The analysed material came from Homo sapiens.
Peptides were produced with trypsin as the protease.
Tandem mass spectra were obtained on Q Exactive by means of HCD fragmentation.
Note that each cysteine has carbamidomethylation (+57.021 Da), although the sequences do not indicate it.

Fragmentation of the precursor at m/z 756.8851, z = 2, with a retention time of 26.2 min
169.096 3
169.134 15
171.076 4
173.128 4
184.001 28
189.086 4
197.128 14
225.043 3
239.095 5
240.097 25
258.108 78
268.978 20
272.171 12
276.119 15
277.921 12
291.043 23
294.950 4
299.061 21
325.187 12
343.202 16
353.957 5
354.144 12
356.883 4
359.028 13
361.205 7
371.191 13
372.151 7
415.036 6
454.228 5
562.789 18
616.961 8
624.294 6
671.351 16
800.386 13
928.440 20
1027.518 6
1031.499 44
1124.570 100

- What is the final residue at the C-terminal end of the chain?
  Arginine, written R.

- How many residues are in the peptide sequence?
  14 amino acid residues.

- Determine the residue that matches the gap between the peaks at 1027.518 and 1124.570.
  That is a gap of 97.052, so it matches proline (P) (residue mass 97.053).

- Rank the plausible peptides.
  TSSIPVQEAQEAPR
Reliability: near certain

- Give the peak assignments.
  169.096 = internal-AP | 169.134 = internal-PV-CO | 171.076 = b2-H2O | 189.086 = b2 | 197.128 = internal-PV | 258.108 = b3-H2O | 272.171 = y2 | 276.119 = b3 | 325.187 = internal-PVQ | 343.202 = y3 | 371.191 = b4-H2O | 454.228 = internal-PVQE | 562.789 = y10++ | 671.351 = y6 | 800.386 = y7 | 928.440 = y8 | 1027.518 = y9 | 1124.570 = y10

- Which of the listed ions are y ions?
  y2, y3, y6, y7, y8, y9 and y10.

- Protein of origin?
  Uncharacterized protein C6orf132 (C6orf132, Q5T0Z8), residues 312 to 325.